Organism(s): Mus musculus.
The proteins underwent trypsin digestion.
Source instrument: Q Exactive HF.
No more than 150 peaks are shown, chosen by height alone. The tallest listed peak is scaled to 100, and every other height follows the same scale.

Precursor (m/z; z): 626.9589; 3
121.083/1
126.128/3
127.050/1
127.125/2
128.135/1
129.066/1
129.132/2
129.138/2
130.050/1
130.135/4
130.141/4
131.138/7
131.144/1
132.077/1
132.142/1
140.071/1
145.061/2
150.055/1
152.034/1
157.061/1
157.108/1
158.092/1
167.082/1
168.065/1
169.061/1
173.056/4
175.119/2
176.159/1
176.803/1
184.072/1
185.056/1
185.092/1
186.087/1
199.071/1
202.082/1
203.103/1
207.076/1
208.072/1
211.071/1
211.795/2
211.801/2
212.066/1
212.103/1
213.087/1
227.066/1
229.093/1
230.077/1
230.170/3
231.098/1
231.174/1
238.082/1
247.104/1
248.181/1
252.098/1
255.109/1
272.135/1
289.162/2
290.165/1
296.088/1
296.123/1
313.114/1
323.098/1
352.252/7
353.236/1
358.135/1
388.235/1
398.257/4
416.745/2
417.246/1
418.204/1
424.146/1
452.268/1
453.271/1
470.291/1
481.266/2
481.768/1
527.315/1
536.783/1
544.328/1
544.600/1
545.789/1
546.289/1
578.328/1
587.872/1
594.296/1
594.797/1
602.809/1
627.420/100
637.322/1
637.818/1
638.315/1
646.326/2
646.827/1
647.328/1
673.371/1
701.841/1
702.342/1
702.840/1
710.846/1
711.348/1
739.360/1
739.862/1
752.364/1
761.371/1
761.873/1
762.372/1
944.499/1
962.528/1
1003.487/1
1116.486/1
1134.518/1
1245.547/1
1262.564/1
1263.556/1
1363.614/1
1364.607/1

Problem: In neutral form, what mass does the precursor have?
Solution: Neutral mass: 1877.855 Da; formula: (m/z − 1.00728) × 3.

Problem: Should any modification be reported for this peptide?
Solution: Yes, the peptide bears a TMT 6/10/11-plex tag on K12.

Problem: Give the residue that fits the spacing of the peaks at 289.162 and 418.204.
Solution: Here the gap is 129.042, a match for glutamate (E) with its residue mass of 129.043.

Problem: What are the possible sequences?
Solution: DGGQTESNEEGK[+229.1629]ENR, confident, 99%

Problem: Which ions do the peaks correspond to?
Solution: reporter ion (126.128), reporter ion (127.125), reporter ion (128.135), reporter ion (129.132), reporter ion (129.138), reporter ion (130.135), reporter ion (130.141), reporter ion (131.138), reporter ion (131.144), reporter ion 13C (132.142), a2 (145.061), y1-H2O (157.108), y1-NH3 (158.092), b2 (173.056), y1 (175.119), internal-GQ (186.087), a3 (202.082), internal-TE-CO (203.103), b3-H2O (212.066), internal-TE-H2O (213.087), b3 (230.077), whole tag (230.170), internal-TE (231.098), whole tag 13C (231.174), y2-NH3 (272.135), y2 (289.162), y2 13C (290.165), b4 (358.135), y4++ (388.235), y5++ (416.745), y5++ 13C (417.246), y3 (418.204), y6++ (481.266), y6++ 13C (481.768), y7-H2O++ (536.783), internal-EGK[+229.1629] (544.328), y7++ (545.789), y7++ 13C (546.289), y8-NH3++ (594.296), y8-NH3++ 13C (594.797), y8++ (602.809), y9-H2O++ (637.322), y9-NH3++ (637.818), y9-NH3++ 13C (638.315), y9++ (646.326), y9++ 13C (646.827), y9++ 13C2 (647.328), internal-EEGK[+229.1629] (673.371), y10-H2O++ (701.841), y10-H2O++ 13C (702.342), y10-H2O++ 13C2 (702.840), y10++ (710.846), y10++ 13C (711.348), y11-H2O++ (752.364), y11++ (761.371), y11++ 13C (761.873), y11++ 13C2 (762.372), y6-NH3 (944.499)

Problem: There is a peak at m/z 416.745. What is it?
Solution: m/z 416.745 represents y5++, namely the last 5 residues (GKENR), charge 2+.

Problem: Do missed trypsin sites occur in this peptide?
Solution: 1, after K12.

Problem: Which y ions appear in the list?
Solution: y1, y2, y3, y4, y5, y6, y7, y8, y9, y10 and y11.

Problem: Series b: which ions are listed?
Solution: b2, b3 and b4.